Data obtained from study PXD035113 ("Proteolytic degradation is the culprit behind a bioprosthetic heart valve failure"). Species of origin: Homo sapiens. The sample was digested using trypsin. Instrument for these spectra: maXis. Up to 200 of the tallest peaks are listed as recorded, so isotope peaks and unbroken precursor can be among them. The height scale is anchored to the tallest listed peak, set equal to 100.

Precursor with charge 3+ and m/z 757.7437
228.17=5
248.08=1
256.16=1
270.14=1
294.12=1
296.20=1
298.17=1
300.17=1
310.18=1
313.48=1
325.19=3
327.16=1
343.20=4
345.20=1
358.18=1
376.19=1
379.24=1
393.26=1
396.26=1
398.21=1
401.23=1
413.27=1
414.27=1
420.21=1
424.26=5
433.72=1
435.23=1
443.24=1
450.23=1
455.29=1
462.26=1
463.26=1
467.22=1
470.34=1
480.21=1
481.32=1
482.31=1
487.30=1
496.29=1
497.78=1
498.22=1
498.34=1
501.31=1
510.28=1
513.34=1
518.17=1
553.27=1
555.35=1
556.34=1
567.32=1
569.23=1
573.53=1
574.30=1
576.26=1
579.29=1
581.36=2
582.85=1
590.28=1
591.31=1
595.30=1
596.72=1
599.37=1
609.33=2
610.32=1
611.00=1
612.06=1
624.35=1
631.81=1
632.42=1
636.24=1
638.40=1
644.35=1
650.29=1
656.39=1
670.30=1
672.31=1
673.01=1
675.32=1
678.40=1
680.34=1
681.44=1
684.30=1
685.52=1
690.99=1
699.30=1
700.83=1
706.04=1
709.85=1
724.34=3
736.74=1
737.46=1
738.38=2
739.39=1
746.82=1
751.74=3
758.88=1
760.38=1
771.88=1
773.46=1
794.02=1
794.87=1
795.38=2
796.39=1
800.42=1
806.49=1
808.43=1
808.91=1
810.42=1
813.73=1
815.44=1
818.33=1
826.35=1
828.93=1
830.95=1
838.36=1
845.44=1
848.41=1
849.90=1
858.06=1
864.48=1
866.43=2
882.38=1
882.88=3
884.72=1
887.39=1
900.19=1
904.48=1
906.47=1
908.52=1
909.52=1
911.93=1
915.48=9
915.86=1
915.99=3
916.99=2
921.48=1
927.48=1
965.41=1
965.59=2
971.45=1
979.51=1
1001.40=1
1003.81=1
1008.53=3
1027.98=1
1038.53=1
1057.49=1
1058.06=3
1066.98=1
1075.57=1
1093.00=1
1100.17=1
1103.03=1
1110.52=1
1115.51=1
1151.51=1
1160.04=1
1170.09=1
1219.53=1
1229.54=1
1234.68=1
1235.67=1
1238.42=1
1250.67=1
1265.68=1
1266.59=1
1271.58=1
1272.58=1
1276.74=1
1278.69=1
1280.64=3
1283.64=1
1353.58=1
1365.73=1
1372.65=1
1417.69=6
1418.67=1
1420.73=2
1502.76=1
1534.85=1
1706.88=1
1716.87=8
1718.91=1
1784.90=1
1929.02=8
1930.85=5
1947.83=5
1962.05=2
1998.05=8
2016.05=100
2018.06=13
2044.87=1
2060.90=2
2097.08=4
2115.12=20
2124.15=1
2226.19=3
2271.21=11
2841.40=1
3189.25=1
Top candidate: [+57.0215]-VVSVLTVVHQDWLNGKEYK (confidence 85%)
Mods: carbamidomethylation on the N-terminus
Molecular formula: C104H163N27O30
Calculated mass: 2270.2059 Da
Matched intensity: 61%
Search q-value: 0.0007
From protein: Immunoglobulin heavy constant gamma 2 (IGHG2, P01859)
Position in protein: 181-199
Taxon: Homo sapiens
Observed mass: 2270.209 Da
Ions assigned: 2016.05 (y17), 2115.12 (y18), 2271.21 (prec), 915.48 (y15^2), 1998.05 (y17-H2O), 1716.87 (y14), 1929.02 (y16), 1417.69 (y11), 424.26 (b4-H2O), 228.17 (a2), 343.20 (b3), 751.74 (prec-H2O^3), 1008.53 (y17^2), 1058.06 (y18^2), 1280.64 (y10), 325.19 (b3-H2O), 1962.05 (b17), 738.38 (y6), 609.33 (b11-NH3^2), 256.16 (b2), 737.46 (b7-H2O), 555.35 (b5), 700.83 (y11-NH3^2), 656.39 (b6), 496.29 (b9^2), 815.44 (b14-H2O^2), 487.30 (b9-H2O^2), 906.47 (y15-H2O^2), 631.81 (y10-H2O^2), 1234.68 (b11), 310.18 (y2), 556.34 (b5 isotope)